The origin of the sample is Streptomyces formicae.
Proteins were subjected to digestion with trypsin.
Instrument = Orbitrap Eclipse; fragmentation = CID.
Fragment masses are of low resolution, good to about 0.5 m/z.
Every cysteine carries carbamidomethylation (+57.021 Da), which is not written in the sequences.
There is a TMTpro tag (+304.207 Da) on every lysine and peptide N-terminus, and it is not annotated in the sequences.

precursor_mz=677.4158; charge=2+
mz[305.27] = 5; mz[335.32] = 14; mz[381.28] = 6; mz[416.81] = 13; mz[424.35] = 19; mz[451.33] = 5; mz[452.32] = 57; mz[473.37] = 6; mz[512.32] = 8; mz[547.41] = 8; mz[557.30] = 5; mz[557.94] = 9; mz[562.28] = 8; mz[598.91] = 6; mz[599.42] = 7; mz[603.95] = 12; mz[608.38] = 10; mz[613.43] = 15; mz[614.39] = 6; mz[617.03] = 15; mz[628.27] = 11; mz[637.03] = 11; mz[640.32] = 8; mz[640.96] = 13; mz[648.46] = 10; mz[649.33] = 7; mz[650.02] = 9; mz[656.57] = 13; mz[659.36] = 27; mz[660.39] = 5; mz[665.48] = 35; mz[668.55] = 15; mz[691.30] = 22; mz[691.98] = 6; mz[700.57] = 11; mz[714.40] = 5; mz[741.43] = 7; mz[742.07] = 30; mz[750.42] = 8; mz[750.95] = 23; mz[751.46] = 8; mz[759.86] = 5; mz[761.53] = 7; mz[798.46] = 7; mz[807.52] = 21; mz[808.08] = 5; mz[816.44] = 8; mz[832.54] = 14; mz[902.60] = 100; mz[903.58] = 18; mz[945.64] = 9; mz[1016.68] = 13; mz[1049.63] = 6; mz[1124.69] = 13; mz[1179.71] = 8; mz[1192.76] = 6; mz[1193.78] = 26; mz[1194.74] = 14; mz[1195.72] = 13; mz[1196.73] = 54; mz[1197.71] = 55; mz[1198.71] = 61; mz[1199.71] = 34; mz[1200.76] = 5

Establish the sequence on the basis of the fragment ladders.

A neutral mass of 1352.817 Da follows from the precursor at m/z 677.4158 with charge 2+.

We read the b series from the N-terminus, starting from a proton (1.007):
b1 452.32: +451.31 = F with the terminal +304.21
b3 648.46: +196.14 = possibly P + V (order not shown)
b4 761.53: +113.07 = L/I
b5 832.54: +71.01 = A
b6 945.64: +113.10 = L/I
b7 1016.68: +71.04 = A
b8 1179.71: +163.03 = Y
End of the b ladder to MH+ - H2O: 156.10 = R

The steps fix F<gap 196.14>LALAYR, where a mass stands for residues that they leave open. I and L are not distinguished.

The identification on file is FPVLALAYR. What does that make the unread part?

196.14: PV, 196.121 by calculation
Peptide mass: 1352.814 Da (calculated).

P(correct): 99%
Explained peaks: 424.35 -> a1, 452.32 -> b1, 648.46 -> b3, 668.55 -> p-H2O 2+, 761.53 -> b4, 832.54 -> b5, 902.60 -> y8, 903.58 -> y8 iso1, 945.64 -> b6, 1016.68 -> b7, 1179.71 -> b8